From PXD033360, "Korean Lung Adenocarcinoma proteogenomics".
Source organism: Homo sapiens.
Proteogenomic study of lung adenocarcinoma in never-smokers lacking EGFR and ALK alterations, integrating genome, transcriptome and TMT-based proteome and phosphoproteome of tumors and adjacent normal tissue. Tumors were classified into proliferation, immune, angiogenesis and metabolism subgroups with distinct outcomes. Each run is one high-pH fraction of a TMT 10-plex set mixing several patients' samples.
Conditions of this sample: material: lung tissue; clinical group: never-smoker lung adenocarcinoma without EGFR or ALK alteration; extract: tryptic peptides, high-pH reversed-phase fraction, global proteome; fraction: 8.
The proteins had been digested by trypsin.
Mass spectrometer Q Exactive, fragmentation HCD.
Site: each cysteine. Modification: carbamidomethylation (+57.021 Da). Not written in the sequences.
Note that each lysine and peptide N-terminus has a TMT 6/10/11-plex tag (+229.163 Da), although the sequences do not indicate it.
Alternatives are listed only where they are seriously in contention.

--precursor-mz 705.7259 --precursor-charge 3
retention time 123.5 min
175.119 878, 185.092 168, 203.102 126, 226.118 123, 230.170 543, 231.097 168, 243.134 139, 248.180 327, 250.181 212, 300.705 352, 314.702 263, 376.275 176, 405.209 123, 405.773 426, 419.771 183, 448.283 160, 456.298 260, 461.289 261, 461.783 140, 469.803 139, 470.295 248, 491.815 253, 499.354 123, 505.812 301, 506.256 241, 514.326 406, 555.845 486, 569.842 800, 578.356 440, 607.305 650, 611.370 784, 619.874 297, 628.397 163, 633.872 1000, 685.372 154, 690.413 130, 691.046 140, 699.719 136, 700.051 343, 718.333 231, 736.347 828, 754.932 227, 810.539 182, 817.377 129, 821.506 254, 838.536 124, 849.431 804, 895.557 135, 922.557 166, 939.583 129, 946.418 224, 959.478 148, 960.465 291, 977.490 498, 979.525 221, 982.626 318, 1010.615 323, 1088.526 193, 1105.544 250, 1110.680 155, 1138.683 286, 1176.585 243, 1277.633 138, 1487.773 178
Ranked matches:
  IREPLTAQQLETTTER - 0.99
PTMs: only the fixed ones
Elemental formula: C87[13C]4H156N25[15N]O31
Calculated mass: 2114.1534 Da
Precursor mass error: +1.1 ppm
Bonds covered: 12 of 15
From protein: Coiled-coil and C2 domain-containing protein 1A (CC2D1A, Q6P1N0)
Residues: 790-805
Measured neutral mass: 2114.156 Da
Marked peaks: {"175.119": "y1+", "185.092": "int(TT-H2O)", "203.102": "int(TT)", "230.170": "cleaved tag", "231.097": "int(ET)", "243.134": "int(LE)", "250.181": "b2++", "314.702": "b3++", "405.209": "y3+", "419.771": "b5++", "461.289": "b6-H2O++", "461.783": "b6-NH3++", "470.295": "b6++", "499.354": "b2+", "505.812": "b7++", "506.256": "y4+", "569.842": "b8++", "607.305": "y5+", "611.370": "b3-NH3+", "628.397": "b3+", "633.872": "b9++", "690.413": "b10++", "699.719": "parent-H2O+++", "700.051": "parent-NH3+++", "718.333": "y6-H2O+", "736.347": "y6+", "754.932": "b11++", "810.539": "a5+", "821.506": "b5-NH3+", "838.536": "b5+", "849.431": "y7+", "922.557": "b6-NH3+", "939.583": "b6+", "959.478": "y8-H2O+", "960.465": "y8-NH3+", "977.490": "y8+", "982.626": "a7+", "1010.615": "b7+", "1088.526": "y9-NH3+", "1105.544": "y9+", "1110.680": "a8+", "1138.683": "b8+", "1176.585": "y10+", "1277.633": "y11+", "1487.773": "y13+"}